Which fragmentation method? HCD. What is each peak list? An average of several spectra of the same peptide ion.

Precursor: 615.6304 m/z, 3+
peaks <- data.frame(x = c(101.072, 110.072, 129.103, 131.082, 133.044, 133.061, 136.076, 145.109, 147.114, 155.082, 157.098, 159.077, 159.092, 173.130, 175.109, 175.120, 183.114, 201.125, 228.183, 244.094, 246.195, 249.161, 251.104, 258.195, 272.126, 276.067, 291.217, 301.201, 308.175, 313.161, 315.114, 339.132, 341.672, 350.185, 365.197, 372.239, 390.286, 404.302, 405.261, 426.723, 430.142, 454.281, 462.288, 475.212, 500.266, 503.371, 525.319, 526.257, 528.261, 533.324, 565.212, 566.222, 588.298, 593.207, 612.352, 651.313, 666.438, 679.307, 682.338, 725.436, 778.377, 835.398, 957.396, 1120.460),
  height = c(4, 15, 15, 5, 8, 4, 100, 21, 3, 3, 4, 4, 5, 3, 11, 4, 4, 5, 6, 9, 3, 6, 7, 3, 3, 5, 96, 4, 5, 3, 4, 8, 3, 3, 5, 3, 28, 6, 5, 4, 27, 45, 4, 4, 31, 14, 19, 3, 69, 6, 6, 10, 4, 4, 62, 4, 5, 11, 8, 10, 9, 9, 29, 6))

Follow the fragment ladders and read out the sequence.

Charge 3+ and m/z 615.6304 put the neutral mass of the precursor at 1843.869 Da.

y ions in order from the C-terminus, measured from water plus a proton (19.018):
y1 291.217: +272.199 = K(+144.10)
y2 454.281: +163.064 = Y
y3 525.319: +71.038 = A
y4 612.352: +87.033 = S
y5 725.436: +113.084 = L/I
MH+ minus the last y ion: 1119.44 = an unresolved gap

Beginning at a proton (1.007), read the b ions from the N-terminus:
b1 308.175: +307.168 = Y with the terminal +144.10
b2 365.197: +57.022 = G
b3 528.261: +163.064 = Y
b5 682.338: +154.077 = possibly G + P
b 957.396: +275.058 = an unresolved gap
b 1120.460: +163.064 = Y

That gives (itraq4)-YGY[154.077][275.058]YLSAYK(itraq4); these steps do not settle the rest. I and L are not distinguished.

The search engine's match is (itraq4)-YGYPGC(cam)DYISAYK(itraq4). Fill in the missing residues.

PG weighs 154.074, for the gap of 154.077.
C(cam)D weighs 275.058, for the gap of 275.058.
Whole peptide: calculated 1843.869 Da, measured 1843.869.

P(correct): 0.99
Fragment annotation: imm(Y) (136.08), y1 (291.22), b3 (528.26), y4 (612.35), y2 (454.28), a3 (500.27), b7 (957.40), internal-PGC(cam)D (430.14), intact tag (145.11), y3 (525.32), y5 (725.44), b5 (682.34), imm(C(cam)) (133.04), b8 (1120.46), b1 (308.18), internal-SA-CO (131.08), b2 (365.20), internal-C(cam)D (276.07), internal-IS (201.13), internal-PGC(cam) (315.11), internal-PGC(cam)DY (593.21), internal-IS-H2O (183.11), internal-SA (159.08), internal-PG (155.08), internal-IS-CO (173.13)